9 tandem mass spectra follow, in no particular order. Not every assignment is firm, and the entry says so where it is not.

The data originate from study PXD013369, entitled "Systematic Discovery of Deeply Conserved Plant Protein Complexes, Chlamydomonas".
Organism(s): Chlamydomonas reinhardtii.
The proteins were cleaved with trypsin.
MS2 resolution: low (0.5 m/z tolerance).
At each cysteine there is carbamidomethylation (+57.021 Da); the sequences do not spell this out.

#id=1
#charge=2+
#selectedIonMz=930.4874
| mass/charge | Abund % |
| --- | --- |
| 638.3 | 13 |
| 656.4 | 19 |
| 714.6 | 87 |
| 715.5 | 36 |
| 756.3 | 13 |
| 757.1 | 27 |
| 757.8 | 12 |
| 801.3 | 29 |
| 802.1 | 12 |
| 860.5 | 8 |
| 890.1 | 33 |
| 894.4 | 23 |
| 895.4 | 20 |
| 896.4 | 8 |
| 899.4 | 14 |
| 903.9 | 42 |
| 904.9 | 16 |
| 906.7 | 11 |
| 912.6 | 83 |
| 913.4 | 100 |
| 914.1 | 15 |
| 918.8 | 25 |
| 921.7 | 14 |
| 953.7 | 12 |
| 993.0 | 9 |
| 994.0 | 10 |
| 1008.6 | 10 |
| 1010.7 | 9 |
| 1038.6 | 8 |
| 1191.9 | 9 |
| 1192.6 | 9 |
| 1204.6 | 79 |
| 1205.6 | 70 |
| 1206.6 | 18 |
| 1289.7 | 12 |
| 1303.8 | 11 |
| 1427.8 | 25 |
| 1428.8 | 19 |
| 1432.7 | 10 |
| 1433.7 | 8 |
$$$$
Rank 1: ALGSVEVPVFMNDVGGLR
Estimated confidence: likely
Measured neutral mass: 1858.960 Da
Peak identities:
* 1204.6 = y11
* 1205.6 = y11 M+1
* 656.4 = b7
* 921.7 = precursor-H2O 2+
* 638.3 = b7-H2O
* 1303.8 = y12
* 1432.7 = y13
* 1008.6 = y9
* 1433.7 = y13 M+1

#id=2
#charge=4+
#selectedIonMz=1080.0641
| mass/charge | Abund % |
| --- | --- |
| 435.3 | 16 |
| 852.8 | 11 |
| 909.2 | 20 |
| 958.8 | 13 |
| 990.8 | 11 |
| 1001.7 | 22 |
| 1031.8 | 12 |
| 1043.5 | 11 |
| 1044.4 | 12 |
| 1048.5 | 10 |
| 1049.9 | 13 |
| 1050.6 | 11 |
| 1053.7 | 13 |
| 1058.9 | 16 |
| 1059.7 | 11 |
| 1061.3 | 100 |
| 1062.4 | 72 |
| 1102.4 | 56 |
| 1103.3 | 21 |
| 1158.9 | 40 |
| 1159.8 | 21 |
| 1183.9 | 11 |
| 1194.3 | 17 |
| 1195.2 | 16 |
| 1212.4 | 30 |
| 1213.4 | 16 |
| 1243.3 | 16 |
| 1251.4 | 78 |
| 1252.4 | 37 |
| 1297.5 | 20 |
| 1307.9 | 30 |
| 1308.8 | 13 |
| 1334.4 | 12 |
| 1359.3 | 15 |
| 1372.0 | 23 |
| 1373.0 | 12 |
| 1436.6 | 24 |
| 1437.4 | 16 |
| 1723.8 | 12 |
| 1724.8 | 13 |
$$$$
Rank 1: LTAFKPFPSAADSLEQINAISEANLTDELKNFLEQNLPK
Estimated confidence: very likely
Modifications: none
Intensity explained: 37%
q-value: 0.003
Taxon: Chlamydomonas reinhardtii
Measured neutral mass: 4316.227 Da
Peak identities:
* 1251.4 = y22 2+
* 1102.4 = y19 2+ or y9
* 1158.9 = y20 2+
* 1307.9 = y23 2+
* 1436.6 = y25 2+
* 1372.0 = y24 2+
* 1001.7 = b19 2+
* 909.2 = b17 2+
* 1194.3 = y21 2+
* 958.8 = y16 2+
* 1043.5 = b10-NH3
* 852.8 = b16 2+

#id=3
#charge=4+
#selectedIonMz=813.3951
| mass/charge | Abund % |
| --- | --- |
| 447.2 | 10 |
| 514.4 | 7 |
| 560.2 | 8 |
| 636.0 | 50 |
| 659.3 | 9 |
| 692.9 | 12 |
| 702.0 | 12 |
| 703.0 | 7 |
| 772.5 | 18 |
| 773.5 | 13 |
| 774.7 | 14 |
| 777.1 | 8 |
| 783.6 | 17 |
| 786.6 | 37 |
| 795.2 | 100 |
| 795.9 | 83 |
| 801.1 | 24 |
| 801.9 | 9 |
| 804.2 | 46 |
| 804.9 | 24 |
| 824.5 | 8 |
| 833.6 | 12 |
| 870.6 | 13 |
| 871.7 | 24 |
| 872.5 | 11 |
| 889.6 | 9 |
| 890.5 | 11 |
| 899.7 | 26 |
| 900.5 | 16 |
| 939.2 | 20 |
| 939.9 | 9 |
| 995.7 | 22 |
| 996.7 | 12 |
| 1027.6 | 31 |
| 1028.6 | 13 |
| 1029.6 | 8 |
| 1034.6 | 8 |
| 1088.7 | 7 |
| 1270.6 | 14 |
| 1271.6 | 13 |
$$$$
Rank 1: no peptide assigned
Measured neutral mass: 3249.551 Da

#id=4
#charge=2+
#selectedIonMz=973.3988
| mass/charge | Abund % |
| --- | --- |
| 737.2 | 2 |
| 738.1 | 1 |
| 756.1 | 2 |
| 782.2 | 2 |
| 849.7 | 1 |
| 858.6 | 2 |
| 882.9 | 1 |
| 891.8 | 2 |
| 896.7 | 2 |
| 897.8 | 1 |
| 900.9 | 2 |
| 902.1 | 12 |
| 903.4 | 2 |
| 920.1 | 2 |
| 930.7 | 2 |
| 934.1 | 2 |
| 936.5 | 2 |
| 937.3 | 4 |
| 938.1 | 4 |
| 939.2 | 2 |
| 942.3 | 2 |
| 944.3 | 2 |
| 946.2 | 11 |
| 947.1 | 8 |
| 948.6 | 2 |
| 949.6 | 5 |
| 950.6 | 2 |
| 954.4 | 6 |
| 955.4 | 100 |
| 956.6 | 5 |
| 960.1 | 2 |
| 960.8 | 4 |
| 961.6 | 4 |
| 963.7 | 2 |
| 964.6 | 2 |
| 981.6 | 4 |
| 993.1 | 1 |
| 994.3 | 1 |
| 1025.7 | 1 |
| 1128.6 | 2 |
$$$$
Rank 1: no reliable match
Measured neutral mass: 1944.783 Da

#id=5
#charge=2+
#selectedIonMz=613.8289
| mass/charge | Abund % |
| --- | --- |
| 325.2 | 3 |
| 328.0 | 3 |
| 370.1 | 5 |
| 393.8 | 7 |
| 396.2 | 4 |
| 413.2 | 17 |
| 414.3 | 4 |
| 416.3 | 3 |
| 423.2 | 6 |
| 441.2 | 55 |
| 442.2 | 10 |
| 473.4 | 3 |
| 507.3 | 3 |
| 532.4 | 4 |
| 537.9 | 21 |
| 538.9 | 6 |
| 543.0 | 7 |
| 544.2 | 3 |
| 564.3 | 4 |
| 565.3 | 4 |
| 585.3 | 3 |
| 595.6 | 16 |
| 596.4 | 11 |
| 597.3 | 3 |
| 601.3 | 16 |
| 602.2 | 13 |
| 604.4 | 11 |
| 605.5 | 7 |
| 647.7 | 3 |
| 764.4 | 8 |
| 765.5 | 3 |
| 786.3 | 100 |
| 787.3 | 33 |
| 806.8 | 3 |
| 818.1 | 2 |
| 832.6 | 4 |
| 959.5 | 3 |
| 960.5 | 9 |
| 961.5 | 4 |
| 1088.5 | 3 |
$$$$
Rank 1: AAAGGLPPSASATR
Estimated confidence: likely
Measured neutral mass: 1225.643 Da
Peak identities:
* 786.3 = y8
* 441.2 = b6
* 787.3 = y8 M+1
* 413.2 = a6
* 604.4 = precursor-H2O 2+
* 442.2 = b6 M+1
* 543.0 = y12 2+
* 393.8 = y8 2+
* 423.2 = b6-H2O
* 507.3 = y11 2+
* 416.3 = y4-H2O
* 328.0 = b5

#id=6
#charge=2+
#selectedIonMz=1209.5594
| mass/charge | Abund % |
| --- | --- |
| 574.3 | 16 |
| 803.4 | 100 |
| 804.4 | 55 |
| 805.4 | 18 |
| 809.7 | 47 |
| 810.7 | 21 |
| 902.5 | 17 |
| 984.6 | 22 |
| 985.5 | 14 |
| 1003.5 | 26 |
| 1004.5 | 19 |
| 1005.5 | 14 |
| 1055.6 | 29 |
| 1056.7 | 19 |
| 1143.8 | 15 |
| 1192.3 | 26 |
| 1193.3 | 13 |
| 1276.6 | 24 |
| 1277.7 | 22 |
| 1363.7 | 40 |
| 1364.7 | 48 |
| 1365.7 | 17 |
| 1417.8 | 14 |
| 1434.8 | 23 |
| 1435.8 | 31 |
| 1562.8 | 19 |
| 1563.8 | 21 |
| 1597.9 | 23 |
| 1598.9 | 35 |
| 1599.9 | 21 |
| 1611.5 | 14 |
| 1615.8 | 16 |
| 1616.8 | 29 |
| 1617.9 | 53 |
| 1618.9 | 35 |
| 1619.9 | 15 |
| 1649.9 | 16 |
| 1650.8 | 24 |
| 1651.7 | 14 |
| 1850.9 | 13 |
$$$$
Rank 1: unidentified
Measured neutral mass: 2417.104 Da

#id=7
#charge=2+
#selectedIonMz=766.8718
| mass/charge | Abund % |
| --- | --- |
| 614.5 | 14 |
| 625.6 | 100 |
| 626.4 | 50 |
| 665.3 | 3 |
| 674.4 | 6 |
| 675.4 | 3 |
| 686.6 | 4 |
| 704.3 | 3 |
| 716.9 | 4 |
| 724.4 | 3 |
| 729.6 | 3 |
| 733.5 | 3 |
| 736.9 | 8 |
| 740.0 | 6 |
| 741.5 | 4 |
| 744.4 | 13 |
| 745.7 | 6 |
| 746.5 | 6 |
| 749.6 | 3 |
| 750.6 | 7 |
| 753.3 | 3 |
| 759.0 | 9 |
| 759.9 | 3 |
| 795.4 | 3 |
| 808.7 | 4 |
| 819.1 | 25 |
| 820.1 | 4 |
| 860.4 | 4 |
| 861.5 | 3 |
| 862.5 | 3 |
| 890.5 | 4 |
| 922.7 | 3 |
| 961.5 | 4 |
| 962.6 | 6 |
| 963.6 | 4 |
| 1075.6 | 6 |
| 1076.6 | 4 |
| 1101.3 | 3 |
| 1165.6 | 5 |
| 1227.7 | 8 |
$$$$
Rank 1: CANIITGEDSSLPR
Estimated confidence: toss-up
Measured neutral mass: 1531.729 Da
Peak identities:
* 674.4 = y6
* 961.5 = y9
* 860.4 = y8
* 675.4 = y6 M+1

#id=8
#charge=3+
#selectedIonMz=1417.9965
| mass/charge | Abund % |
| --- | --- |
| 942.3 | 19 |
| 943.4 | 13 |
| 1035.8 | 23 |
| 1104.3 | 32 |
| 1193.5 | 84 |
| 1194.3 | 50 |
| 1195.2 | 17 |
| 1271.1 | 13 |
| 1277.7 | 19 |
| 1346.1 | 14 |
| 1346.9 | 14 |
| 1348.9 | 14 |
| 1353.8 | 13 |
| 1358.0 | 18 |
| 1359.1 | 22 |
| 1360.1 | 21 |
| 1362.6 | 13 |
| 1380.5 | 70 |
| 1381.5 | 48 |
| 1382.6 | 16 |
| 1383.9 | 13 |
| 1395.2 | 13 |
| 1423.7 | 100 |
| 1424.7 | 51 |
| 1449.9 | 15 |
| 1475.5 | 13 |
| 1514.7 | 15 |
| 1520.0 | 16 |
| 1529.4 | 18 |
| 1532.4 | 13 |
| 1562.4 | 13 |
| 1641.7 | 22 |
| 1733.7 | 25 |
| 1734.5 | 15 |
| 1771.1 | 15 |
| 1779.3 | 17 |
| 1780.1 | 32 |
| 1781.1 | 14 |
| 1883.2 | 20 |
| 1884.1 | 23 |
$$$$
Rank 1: unidentified
Measured neutral mass: 4250.968 Da

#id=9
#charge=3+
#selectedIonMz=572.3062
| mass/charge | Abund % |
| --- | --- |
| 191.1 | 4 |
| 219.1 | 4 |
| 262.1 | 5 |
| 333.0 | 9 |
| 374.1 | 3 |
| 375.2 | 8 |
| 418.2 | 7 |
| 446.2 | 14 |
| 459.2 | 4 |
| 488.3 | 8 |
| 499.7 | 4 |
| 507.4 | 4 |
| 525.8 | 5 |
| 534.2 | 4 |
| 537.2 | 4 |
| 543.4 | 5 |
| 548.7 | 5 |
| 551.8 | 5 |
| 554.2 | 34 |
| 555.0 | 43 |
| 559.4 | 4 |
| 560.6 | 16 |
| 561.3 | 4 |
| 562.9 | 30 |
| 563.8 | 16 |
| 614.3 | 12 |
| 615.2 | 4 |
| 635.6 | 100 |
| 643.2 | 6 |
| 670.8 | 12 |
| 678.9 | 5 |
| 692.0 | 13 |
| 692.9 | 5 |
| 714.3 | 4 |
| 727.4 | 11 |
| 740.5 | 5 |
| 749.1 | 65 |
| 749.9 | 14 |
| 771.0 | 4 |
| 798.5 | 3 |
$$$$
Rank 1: AFNLPGVHYQTLAGAR
Estimated confidence: very likely
Modifications: none
Intensity explained: 43%
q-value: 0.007
Taxon: Chlamydomonas reinhardtii
Measured neutral mass: 1713.897 Da
Peak identities:
* 635.6 = y12 2+
* 749.1 = y14 2+
* 446.2 = b4
* 692.0 = y13 2+
* 333.0 = b3
* 543.4 = b5
* 771.0 = b15 2+
* 219.1 = b2
* 191.1 = a2
* 374.1 = y4